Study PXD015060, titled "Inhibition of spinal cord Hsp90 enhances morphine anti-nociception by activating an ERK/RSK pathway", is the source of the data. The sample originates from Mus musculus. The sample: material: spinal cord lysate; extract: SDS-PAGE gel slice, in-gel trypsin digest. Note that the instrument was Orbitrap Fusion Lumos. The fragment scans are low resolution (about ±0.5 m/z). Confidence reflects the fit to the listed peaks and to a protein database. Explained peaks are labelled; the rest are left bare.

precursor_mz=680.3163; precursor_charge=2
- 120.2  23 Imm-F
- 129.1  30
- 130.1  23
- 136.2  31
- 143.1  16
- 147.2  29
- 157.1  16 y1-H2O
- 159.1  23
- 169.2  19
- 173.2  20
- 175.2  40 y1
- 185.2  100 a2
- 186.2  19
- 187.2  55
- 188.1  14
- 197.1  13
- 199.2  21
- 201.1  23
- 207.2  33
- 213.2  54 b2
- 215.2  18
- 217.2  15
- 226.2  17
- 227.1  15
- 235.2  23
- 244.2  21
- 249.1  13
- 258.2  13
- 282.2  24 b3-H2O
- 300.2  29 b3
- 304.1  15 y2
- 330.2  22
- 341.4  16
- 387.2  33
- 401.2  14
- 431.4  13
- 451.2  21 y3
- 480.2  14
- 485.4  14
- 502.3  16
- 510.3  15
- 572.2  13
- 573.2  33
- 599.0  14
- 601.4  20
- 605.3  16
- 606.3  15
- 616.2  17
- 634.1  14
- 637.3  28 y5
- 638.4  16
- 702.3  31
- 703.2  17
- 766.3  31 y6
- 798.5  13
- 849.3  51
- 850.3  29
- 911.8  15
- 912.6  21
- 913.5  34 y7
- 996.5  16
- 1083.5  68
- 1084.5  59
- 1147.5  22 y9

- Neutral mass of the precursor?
  A neutral mass of 1358.618 Da follows from (m/z − 1.00728) × 2.

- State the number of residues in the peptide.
  Peptide length = 11 residues.

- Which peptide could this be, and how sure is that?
  * VLSFFEADM[+15.9949]ER (firm)